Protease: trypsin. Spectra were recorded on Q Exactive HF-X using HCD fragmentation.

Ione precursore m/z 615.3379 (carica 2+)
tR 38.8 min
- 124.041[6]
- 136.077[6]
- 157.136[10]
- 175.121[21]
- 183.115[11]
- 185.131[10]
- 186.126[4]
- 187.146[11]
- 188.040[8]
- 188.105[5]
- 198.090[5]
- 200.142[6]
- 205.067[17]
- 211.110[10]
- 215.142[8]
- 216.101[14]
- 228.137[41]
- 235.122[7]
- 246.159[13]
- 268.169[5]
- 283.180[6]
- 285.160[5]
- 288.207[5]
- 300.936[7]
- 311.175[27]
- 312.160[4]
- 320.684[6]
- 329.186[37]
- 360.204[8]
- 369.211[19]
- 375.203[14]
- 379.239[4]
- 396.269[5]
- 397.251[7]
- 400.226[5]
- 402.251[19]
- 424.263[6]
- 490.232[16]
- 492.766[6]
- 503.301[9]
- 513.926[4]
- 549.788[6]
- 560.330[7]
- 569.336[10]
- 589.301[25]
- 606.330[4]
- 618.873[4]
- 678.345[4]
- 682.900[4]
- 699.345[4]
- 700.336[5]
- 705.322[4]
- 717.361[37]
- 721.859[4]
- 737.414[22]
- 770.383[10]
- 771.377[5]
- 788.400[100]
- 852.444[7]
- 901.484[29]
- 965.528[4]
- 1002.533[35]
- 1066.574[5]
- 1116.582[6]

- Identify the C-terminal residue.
  Arginine [R].

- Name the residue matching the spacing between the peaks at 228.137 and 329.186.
  Measured gap 101.049 versus residue mass 101.048: a match to threonine (T).

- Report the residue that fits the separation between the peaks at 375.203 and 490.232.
  Observed difference: 115.029. Matching residue: aspartate (D). Residue mass: 115.027.

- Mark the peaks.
  y_7 at 788.400, b_2 at 228.137, y_6 at 717.361, b_3 at 329.186, y_9 at 1002.533, y_8 at 901.484, b_3-H2O at 311.175, y_5 at 589.301, y_1 at 175.121, y_4 at 490.232, int. NT at 216.101, y_3 at 375.203, y_2 at 246.159, int. TL-CO at 187.146, int. LA-CO at 157.136, y_7-H2O at 770.383, b_2-NH3 at 211.110, int. LA at 185.131, int. TL at 215.142, y_10 at 1116.582, y_10-H2O++ at 549.788, a_2 at 200.142, y_9-H2O++ at 492.766, b_4-H2O at 424.263, int. NT-H2O at 198.090, y_6-NH3 at 700.336, int. NTLA at 400.226, y_7-NH3 at 771.377, int. NT-CO at 188.105, p-H2O++ at 606.330, y_6-H2O at 699.345, b_3-NH3 at 312.160

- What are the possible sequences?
  LNTLAQVDEAR
Assignment confidence: 0.99

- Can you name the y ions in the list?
  y1, y2, y3, y4, y5, y6, y7, y8, y9 and y10.

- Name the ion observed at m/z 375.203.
  m/z 375.203 is assigned as y_3, that is, the last 3 residues (EAR), charge 1+.

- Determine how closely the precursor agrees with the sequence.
  The error is +16.3 ppm relative to the theoretical m/z of 615.3279.

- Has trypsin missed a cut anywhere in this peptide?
  No site was missed.